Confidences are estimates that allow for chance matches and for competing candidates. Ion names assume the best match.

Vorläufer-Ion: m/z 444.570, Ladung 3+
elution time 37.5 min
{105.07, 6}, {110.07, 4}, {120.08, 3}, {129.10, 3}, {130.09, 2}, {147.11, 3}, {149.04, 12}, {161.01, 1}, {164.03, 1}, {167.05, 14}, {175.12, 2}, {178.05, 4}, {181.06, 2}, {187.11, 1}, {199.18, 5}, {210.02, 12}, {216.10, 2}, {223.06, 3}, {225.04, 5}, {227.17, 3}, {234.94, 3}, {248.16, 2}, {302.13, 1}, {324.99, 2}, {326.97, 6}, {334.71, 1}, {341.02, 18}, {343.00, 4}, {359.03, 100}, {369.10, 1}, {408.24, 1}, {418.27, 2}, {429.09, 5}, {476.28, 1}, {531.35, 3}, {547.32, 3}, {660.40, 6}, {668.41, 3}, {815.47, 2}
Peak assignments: y1 147.11, y2 248.16, y4 418.27, y5 531.35, y6 668.41, y6++ 334.71, y7 815.47, y7++ 408.24, b2 216.10, y1-H2O 129.10, y1-NH3 130.09, imm. H 110.07, imm. F 120.08
Possible identities: {"SQSDVFHLGLTK": "90%"}
Calculated monoisotopic mass: 1330.6881 Da
Share of listed intensity explained: 12%
Backbone bonds with an ion: 7 of 11
Observed mass: 1330.688 Da

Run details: Proteins were digested with trypsin. The mass spectrometer used for acquisition was Q Exactive HF.